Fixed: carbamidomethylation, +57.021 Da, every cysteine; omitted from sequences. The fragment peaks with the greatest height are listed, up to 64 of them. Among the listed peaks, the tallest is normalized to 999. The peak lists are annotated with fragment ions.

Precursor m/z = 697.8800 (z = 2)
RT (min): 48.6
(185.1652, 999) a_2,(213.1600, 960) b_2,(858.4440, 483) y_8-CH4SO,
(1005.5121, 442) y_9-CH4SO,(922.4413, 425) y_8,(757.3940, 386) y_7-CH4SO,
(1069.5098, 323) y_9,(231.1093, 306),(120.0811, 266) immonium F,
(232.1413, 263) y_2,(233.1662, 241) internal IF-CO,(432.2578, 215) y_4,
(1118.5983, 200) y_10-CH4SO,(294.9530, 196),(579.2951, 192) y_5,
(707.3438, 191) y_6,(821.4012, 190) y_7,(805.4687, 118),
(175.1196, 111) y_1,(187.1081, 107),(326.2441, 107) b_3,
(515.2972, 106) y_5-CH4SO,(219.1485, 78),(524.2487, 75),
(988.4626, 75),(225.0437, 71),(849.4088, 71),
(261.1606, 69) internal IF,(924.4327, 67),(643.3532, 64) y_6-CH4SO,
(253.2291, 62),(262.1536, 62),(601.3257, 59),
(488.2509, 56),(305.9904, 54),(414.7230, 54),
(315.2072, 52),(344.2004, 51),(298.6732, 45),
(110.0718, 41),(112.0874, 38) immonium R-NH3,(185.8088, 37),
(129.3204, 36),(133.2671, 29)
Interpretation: LVIFTNQM[Oxidation]SIGR - secure
Modifications: oxidation on M8; Calculated monoisotopic mass: 1393.7388 Da; Precursor error: +4.8 ppm; Explained intensity: 78%; Protein match: Bifunctional polynucleotide phosphatase/kinase (PNKP, Q96T60); Precursor neutral mass: 1393.745 Da; Residues the ladder does not order: L1-V2, S9-I10

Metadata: Taxonomy: Homo sapiens. Enzyme used for proteolysis: trypsin. The spectra were recorded with HCD fragmentation.